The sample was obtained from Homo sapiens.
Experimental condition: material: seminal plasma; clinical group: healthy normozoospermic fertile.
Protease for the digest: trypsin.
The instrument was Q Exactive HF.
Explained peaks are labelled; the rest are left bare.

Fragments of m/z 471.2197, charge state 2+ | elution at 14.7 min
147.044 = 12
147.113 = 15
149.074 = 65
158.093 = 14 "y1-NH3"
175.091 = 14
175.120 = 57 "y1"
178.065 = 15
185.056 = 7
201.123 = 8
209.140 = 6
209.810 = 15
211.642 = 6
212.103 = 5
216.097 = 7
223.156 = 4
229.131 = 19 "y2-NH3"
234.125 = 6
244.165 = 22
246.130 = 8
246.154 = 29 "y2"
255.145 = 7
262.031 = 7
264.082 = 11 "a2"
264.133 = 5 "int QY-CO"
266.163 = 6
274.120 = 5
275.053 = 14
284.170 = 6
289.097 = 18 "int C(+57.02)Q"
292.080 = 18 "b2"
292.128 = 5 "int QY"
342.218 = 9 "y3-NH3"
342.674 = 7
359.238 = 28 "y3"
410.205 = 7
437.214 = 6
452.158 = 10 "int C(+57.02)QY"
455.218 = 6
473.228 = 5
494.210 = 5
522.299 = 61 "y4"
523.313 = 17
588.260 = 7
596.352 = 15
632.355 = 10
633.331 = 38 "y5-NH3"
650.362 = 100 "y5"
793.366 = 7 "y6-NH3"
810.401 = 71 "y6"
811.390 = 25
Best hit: MC(+57.02)QYLAR (99%)
Modifications: carbamidomethylation on C2
Precursor error: -1.1 ppm
Backbone bonds with an ion: 6 of 6
Neutral mass: 940.425 Da
Peptide ends: one end was not made by the enzyme
Order not fixed by the main ion series: none